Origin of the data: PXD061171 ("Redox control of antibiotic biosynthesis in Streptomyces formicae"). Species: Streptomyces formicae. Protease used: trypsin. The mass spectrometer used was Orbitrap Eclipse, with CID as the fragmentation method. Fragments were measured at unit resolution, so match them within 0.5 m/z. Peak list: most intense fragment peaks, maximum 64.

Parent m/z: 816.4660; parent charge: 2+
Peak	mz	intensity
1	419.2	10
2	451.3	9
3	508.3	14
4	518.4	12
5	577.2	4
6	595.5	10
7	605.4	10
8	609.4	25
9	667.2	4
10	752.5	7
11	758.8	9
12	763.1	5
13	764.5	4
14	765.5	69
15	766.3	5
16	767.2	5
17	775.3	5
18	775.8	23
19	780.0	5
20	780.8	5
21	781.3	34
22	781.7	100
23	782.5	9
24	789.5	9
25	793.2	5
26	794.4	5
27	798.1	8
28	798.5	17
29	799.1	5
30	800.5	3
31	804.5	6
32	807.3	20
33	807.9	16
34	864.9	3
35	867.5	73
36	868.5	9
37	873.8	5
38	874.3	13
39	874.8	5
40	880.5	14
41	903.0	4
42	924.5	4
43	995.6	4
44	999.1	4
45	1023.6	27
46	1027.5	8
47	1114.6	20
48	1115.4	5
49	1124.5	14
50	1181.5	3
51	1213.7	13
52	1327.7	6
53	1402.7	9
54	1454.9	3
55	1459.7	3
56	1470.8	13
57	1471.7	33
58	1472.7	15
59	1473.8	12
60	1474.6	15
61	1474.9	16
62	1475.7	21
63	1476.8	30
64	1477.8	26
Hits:
* (+304.21)-NVSFDGVTGK(+304.21) [high]
Formula: C60[13C]14H120N14[15N]4O22
Monoisotopic mass: 1630.9176 Da
Protein: Branched-chain amino acid ABC transporter, amino acid-binding protein (KY5_1964, A0A291Q5U5)
Location: 369-378
Taxon: Streptomyces formicae
Precursor neutral mass: 1630.917 Da
Order not fixed by the main ion series: none
Peak identities:
451.3,y1
508.3,y2
609.4,y3
765.5,y5
880.5,y6
1027.5,y7
1114.6,y8
1213.7,y9
419.2,b1
518.4,b2
605.4,b3
752.5,b4
867.5,b5
924.5,b6
1023.6,b7
1124.5,b8
1181.5,b9
995.6,a7
807.3,p-H2O²⁺
766.3,y5 M+1
868.5,b5 M+1
1115.4,y8 M+1